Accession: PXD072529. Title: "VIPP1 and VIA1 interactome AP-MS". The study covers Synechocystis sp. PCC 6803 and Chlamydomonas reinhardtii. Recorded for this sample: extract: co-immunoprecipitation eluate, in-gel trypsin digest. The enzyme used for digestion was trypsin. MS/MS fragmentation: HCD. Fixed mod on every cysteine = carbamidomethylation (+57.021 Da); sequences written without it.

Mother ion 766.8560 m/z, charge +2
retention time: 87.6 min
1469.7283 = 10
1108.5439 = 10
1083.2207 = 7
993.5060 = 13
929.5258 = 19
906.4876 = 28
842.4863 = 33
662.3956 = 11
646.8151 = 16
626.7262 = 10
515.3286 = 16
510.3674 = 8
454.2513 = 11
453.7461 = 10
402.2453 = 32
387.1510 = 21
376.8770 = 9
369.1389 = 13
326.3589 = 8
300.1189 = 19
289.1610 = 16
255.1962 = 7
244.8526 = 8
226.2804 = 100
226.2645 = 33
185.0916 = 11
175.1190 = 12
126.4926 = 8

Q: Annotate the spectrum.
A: {"y7-CH4SO": 842.4863, "y3": 402.2453, "y7": 906.4876, "internal PSDS": 387.1510, "internal PSD": 300.1189, "y2": 289.1610, "y11^2": 646.8151, "y4": 515.3286, "y1": 175.1190, "y5": 662.3956, "y9": 1108.5439, "y7^2": 453.7461}

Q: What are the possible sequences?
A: (pyro)-QEPSDSPM(ox)FIINR
Match probability: 99%